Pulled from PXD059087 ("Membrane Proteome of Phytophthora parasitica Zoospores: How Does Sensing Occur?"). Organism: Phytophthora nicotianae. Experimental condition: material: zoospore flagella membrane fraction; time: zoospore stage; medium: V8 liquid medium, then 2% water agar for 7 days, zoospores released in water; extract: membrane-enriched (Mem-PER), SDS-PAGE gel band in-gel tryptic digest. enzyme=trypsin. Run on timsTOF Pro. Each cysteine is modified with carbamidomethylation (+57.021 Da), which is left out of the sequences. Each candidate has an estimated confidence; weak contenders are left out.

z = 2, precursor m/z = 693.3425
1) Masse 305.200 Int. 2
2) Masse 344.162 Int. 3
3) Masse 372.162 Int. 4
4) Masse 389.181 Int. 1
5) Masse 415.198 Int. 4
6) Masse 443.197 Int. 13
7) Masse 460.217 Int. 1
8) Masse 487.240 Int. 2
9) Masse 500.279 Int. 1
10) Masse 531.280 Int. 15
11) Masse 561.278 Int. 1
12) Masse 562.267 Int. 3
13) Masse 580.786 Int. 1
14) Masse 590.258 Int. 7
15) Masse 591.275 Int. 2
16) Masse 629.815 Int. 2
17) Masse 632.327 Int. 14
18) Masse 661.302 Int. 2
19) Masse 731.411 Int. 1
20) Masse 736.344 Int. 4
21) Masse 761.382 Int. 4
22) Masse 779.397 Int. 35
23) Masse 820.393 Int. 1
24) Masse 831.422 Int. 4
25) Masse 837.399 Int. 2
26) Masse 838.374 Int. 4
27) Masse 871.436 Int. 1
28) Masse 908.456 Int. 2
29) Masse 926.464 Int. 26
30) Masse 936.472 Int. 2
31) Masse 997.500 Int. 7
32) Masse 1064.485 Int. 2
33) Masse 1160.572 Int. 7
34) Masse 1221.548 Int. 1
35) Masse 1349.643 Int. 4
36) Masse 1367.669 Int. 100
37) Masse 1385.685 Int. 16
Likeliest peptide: QPYAFFTPEGTK (high, 99%)
Mods: none | Molecular formula: C66H92N14O19 | Theoretical neutral mass: 1384.6663 Da | Precursor error: +3.0 ppm | Bonds covered: 6 of 11 | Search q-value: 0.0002 | Measured neutral mass: 1384.670 Da | Residues the ladder does not order: Q1-P2, P8-K12
Peak assignments:
1) Masse 305.200 Int. 2 = ?
2) Masse 344.162 Int. 3 = ?
3) Masse 372.162 Int. 4 = b3-NH3+
4) Masse 389.181 Int. 1 = b3+
5) Masse 415.198 Int. 4 = ?
6) Masse 443.197 Int. 13 = b4-NH3+
7) Masse 460.217 Int. 1 = b4+
8) Masse 487.240 Int. 2 = ?
9) Masse 500.279 Int. 1 = ?
10) Masse 531.280 Int. 15 = y5+
11) Masse 561.278 Int. 1 = ?
12) Masse 562.267 Int. 3 = ?
13) Masse 580.786 Int. 1 = y10++
14) Masse 590.258 Int. 7 = b5-NH3+
15) Masse 591.275 Int. 2 = ?
16) Masse 629.815 Int. 2 = ?
17) Masse 632.327 Int. 14 = y6+
18) Masse 661.302 Int. 2 = ?
19) Masse 731.411 Int. 1 = ?
20) Masse 736.344 Int. 4 = b6-H2O+
21) Masse 761.382 Int. 4 = y7-H2O+
22) Masse 779.397 Int. 35 = y7+
23) Masse 820.393 Int. 1 = ?
24) Masse 831.422 Int. 4 = ?
25) Masse 837.399 Int. 2 = b7-H2O+
26) Masse 838.374 Int. 4 = b7-NH3+
27) Masse 871.436 Int. 1 = ?
28) Masse 908.456 Int. 2 = y8-H2O+
29) Masse 926.464 Int. 26 = y8+
30) Masse 936.472 Int. 2 = ?
31) Masse 997.500 Int. 7 = y9+
32) Masse 1064.485 Int. 2 = b9-NH3+
33) Masse 1160.572 Int. 7 = y10+
34) Masse 1221.548 Int. 1 = b11-H2O+
35) Masse 1349.643 Int. 4 = ?
36) Masse 1367.669 Int. 100 = ?
37) Masse 1385.685 Int. 16 = p+